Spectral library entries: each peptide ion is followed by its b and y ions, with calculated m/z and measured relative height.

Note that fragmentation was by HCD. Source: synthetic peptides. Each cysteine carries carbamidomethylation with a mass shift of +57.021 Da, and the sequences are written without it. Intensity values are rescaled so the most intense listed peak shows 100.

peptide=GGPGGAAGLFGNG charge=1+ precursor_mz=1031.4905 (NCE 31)
212.103 25 b3
247.104 22 y3
269.124 17 b4
326.146 24 b5
394.172 61 y4
397.183 100 b6
468.220 79 b7
525.242 50 b8
564.278 56 y6
635.315 25 y7
638.326 67 b9
785.394 64 b10
842.416 22 b11

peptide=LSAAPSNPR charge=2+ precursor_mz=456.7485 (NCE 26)
201.123 16 b2
272.160 14 b3
285.653 21 y5^2
321.172 5 y6^2
343.198 13 b4
356.690 1 y7^2
400.206 2 y8^2
473.247 3 y4
570.299 100 y5
641.337 22 y6
712.374 40 y7
799.406 19 y8

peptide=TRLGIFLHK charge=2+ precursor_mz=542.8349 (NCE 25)
147.113 29 y1
258.156 5 b2
284.172 39 y2
344.711 2 b6^2
371.240 1 b3
397.256 6 y3
401.253 2 b7^2
469.782 80 b8^2
541.346 8 b5
544.324 7 y4
688.414 17 b6
714.430 2 y6
801.498 100 b7
827.514 8 y7
938.557 40 b8

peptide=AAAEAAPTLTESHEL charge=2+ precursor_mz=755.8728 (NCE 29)
143.081 14 b2
214.119 21 b3
343.161 28 b4
398.203 8 y3
414.198 31 b5
485.235 24 y4
513.759 11 y9^2
549.277 3 y10^2
614.278 6 y5
715.326 10 y6
828.410 5 y7
929.457 5 y8
1026.510 100 y9
1097.547 29 y10
1168.584 17 y11
1297.627 5 y12
1368.664 2 y13

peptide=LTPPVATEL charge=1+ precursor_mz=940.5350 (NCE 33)
579.350 3 b6
629.350 9 y6
680.398 2 b7
726.403 100 y7
809.440 1 b8

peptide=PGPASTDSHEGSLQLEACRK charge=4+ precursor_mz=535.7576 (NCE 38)
147.113 25 y1
155.081 78 b2
252.134 11 b3
267.644 11 y4^2
303.214 7 y2
323.171 24 b4
332.166 7 y5^2
388.708 9 y6^2
425.688 6 b9^2
452.737 6 y7^2
463.245 26 y3
490.209 10 b10^2
505.584 4 y13^3
509.279 4 y8^2
518.720 17 b11^2
534.282 100 y4
562.236 39 b12^2
581.306 5 y10^2
618.778 9 b13^2
626.278 13 b7
630.299 7 y17^3
645.827 10 y11^2
663.324 94 y5
682.807 6 b14^2
713.310 3 b8
714.357 6 y12^2
757.873 8 y13^2
776.408 76 y6
815.386 9 y14^2
850.369 6 b9
865.910 7 y15^2
904.467 24 y7
909.426 14 y16^2
944.945 9 y17^2
1017.551 6 y8
1104.583 4 y9
1123.465 4 b12
1161.604 16 y10
1236.549 4 b13
1290.647 12 y11

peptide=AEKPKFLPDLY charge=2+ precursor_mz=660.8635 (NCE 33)
182.081 94 y1
201.087 34 b2
295.165 54 y2
329.182 9 b3
407.745 4 b7^2
507.245 85 y4
513.785 92 b9^2
554.330 7 b5
560.824 10 y9^2
570.327 30 b10^2
620.329 12 y5
701.398 17 b6
814.482 100 b7
895.492 5 y7
911.535 4 b8
992.545 88 y8
1026.562 76 b9
1120.640 15 y9
1139.646 35 b10

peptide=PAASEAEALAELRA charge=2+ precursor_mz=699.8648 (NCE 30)
169.097 100 b2
240.134 85 b3
246.156 10 y2
327.166 28 b4
359.240 35 y3
456.209 32 b5
488.283 21 y4
527.246 20 b6
559.320 46 y5
651.338 1 y13^2
655.341 14 b13^2
656.289 18 b7
672.404 41 y6
727.326 18 b8
743.441 61 y7
840.410 8 b9
872.484 65 y8
911.447 5 b10
943.521 88 y9
1040.490 4 b11
1072.563 40 y10
1159.595 73 y11
1230.632 78 y12
1301.670 34 y13

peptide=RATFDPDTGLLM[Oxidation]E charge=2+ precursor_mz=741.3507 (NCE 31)
148.060 7 y1
228.146 1 b2
295.096 100 y2
329.193 2 b3
408.180 29 y3
452.712 2 b8^2
476.262 5 b4
481.222 7 b9^2
521.264 2 y4
537.764 13 b10^2
578.285 2 y5
591.289 75 b5
594.306 6 b11^2
667.824 4 b12^2
679.333 3 y6
803.368 20 b7
891.413 6 y8
904.416 9 b8
961.437 43 b9
1074.521 70 b10
1187.605 48 b11
1334.641 1 b12